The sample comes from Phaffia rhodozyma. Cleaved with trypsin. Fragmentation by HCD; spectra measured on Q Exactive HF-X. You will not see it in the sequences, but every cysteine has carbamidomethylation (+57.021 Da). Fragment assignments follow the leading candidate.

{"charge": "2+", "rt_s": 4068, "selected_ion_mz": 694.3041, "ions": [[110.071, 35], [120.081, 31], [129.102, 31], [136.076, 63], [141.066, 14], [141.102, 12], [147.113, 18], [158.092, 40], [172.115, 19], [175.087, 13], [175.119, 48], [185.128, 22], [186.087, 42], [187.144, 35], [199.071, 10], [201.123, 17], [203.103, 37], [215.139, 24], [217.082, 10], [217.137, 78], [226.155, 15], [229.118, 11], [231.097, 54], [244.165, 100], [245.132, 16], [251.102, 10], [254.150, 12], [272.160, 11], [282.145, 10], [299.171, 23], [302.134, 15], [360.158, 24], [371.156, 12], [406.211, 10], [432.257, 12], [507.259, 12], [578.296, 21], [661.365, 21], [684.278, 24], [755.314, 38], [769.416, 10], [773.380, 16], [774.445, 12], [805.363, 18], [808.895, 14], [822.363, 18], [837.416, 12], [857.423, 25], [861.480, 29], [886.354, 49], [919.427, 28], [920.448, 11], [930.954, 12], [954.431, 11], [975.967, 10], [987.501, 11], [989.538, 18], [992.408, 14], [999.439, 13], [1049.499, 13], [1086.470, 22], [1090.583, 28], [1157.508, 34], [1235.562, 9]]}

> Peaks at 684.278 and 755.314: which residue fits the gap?
Delta = 71.036; match: alanine (A) (residue mass 71.037).

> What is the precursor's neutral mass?
Multiplying (m/z − 1.00728) by 2 gives a neutral mass of 1386.594 Da.

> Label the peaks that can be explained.
175.12 [y1], 684.28 [y5], 755.31 [y6], 886.35 [y7], 999.44 [y8], 1086.47 [y9], 1157.51 [y10], 231.10 [b2], 302.13 [b3], 158.09 [y1-NH3], 371.16 [b4-H2O], 203.10 [a2], 254.15 [internal ASL-H2O], 272.16 [internal ASL], 120.08 [Imm-F]

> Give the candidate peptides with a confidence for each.
TEASLMASCFDR
Match confidence: confident
Another precursor seems to contribute: IAITQSISGTGALR (2+, m/z 694.40): 185.13 [b2], 661.37 [y7], 774.45 [y8], 861.48 [y9], 989.54 [y10], 1090.58 [y11]